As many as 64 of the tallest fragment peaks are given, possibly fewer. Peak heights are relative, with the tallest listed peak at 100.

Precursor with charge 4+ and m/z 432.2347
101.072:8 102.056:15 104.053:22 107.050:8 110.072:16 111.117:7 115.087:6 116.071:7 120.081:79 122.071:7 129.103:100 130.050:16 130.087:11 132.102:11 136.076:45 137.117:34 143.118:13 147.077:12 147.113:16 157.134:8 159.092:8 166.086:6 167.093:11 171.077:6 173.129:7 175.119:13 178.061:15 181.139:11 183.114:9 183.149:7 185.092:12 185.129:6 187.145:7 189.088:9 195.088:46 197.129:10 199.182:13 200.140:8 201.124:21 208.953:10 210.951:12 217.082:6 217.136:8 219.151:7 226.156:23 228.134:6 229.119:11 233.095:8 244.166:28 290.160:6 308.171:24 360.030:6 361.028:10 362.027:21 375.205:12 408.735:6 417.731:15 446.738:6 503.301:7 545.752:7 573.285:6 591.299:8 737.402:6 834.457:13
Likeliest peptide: GHLPKVEMPSFKMPK (confidence 99%)
Modified residues: none; Chemical formula: C79H128N20O19S2; Precursor mass error: -0.5 ppm; Matched intensity: 49%; Bonds covered: 8 of 14; Protein match: Protein AHNAK2 (AHNAK2, Q8IVF2); Organism: Homo sapiens
Ion assignments:
ion	m/z
imm E	102.056
imm M	104.053
imm H	110.072
imm F	120.081
y1-H2O	129.103
y1-NH3	130.087
y1	147.113
a2	167.093
b2	195.088
y2-H2O	226.156
y2	244.166
b3-H2O	290.160
b3	308.171
y3	375.205
y7²⁺	417.731
b8²⁺	446.738
y4	503.301
PSFKM internal	591.299
y6	737.402
y7	834.457

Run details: The origin of the sample is Homo sapiens. The sample: material: cell lysate; method: SILAC, Q Exactive; silac pair: MCF-10A vs MCF-7. Proteolysis was carried out with trypsin. The peptide ions were fragmented by HCD.